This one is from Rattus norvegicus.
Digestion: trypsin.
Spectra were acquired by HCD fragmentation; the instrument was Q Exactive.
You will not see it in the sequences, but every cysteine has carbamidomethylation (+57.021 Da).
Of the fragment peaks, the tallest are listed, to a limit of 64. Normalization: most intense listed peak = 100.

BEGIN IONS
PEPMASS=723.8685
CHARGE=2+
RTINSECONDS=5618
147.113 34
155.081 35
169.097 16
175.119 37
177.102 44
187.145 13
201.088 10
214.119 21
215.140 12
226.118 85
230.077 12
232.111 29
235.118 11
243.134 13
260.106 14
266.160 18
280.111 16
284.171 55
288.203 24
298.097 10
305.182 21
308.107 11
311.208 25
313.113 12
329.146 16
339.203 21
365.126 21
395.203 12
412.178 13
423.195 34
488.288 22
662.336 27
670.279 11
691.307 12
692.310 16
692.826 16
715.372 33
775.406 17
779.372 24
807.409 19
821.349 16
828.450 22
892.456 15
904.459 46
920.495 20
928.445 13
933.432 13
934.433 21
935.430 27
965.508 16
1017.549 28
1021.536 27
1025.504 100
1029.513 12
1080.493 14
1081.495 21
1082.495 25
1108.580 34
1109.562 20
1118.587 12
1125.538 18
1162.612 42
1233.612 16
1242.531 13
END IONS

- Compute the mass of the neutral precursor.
  The m/z less the proton mass (1.00728), all multiplied by 2, is 1445.722 Da.

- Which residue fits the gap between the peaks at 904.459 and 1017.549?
  That is a gap of 113.090, so it matches leucine or isoleucine (L/I) (residue mass 113.084).

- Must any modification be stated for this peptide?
  Yes, record deamidation on Q6.

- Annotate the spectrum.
  - y1, 147.113
- y3, 305.182
- y6, 662.336
- y8, 904.459
- y9, 1017.549
- y10, 1118.587
- y11, 1233.612
- b2, 214.119
- b3, 329.146
- b4-H2O, 412.178
- b10-NH3, 1125.538

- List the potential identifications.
  VNDTIQ(deam)IDLETGK (0.99)

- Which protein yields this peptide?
  Small ribosomal subunit protein eS4 (Rps4x, P62703), residues 156 to 168.

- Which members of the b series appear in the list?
  b2 and b3.

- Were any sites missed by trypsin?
  Missed sites: 0.

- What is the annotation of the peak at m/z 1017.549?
  What appears at m/z 1017.549 is y9, namely the last 9 residues (IQIDLETGK), charge 1+.